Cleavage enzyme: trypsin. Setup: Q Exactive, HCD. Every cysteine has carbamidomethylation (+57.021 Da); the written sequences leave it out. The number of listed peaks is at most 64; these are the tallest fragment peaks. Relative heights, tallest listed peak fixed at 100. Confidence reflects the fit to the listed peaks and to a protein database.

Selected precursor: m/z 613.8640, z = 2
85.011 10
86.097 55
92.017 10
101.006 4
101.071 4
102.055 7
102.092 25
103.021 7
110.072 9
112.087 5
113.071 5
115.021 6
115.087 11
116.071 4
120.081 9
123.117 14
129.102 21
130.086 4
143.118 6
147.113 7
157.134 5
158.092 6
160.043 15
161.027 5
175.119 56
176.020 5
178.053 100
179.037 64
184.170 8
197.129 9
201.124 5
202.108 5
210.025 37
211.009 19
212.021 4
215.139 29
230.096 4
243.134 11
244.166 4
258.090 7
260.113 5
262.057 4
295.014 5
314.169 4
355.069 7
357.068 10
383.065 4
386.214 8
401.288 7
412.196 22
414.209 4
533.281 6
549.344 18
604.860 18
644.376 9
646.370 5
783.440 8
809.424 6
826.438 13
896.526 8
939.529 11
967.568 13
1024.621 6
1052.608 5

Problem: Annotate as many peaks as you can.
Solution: y1 (175.12) | y3 (401.29) | y5 (644.38) | y9++ (549.34) | b2 (243.13) | b3 (314.17) | b7 (826.44) | b8 (939.53) | b9 (1052.61) | y1-NH3 (158.09) | y6-NH3 (783.44) | y7-NH3 (896.53) | y8-NH3 (967.57) | b7-NH3 (809.42) | a1 (102.06) | a2 (215.14) | a9 (1024.62) | prec-H2O++ (604.86) | immonium L/I (86.10) | immonium R-NH3 (112.09)

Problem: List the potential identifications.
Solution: {"ELALRNELIR": "99%"}

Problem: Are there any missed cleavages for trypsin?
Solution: 1 in total, after R5.

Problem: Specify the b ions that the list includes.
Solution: b2, b3, b7, b8 and b9.

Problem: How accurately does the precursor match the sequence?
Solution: theoretical_mz=613.8644; error=-0.7 ppm.

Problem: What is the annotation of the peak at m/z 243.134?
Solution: It is b2 at m/z 243.134: the first 2 residues (EL), charge 1+.